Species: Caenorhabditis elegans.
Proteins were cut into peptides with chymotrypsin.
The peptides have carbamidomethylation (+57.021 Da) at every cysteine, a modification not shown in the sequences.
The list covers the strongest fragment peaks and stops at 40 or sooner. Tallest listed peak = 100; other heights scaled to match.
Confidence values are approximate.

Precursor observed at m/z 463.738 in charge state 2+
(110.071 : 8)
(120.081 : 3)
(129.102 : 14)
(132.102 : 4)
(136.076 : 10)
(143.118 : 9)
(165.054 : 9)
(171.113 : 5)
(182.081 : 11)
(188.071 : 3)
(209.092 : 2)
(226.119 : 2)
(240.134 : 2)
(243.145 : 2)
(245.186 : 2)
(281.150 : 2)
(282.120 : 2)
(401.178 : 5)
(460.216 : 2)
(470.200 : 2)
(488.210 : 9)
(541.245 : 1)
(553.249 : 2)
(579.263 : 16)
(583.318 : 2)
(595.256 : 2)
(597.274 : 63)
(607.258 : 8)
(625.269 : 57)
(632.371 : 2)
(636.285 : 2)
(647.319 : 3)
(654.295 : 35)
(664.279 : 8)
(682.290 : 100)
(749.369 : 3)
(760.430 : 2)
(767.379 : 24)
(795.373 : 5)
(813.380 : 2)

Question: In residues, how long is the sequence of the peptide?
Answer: The peptide is 8 residues long.

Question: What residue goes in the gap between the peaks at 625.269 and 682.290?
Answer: The gap comes to 57.021. The residue that fits is glycine (G), residue mass 57.021.

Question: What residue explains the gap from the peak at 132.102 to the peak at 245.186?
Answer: It works out to 113.084, which fits leucine or isoleucine (L/I) (residue mass 113.084).

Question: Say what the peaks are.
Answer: 682.290 [b6]; 597.274 [a5]; 625.269 [b5]; 654.295 [a6]; 767.379 [a7]; 143.118 [GI-CO internal]; 488.210 [b4]; 664.279 [b6-H2O]; 110.071 [Imm-H]; 607.258 [b5-H2O]; 401.178 [b3]; 795.373 [b7]; 171.113 [GI internal]; 132.102 [y1]; 245.186 [y2]; 282.120 [SHG internal]; 460.216 [a4]; 470.200 [b4-H2O]

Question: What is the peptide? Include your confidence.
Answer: ERDSHGIL
Chance of being right: 99%

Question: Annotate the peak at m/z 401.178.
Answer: The peak at m/z 401.178 is the ion b3, which here means the first 3 residues (ERD), charge 1+.

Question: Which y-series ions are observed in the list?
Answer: y1 and y2.

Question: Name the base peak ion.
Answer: The ion at m/z 682.290 is b6, corresponding to the first 6 residues (ERDSHG), charge 1+.

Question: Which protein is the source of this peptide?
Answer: Alpha-galactosidase (gana-1, Q21801), residues 83 to 90.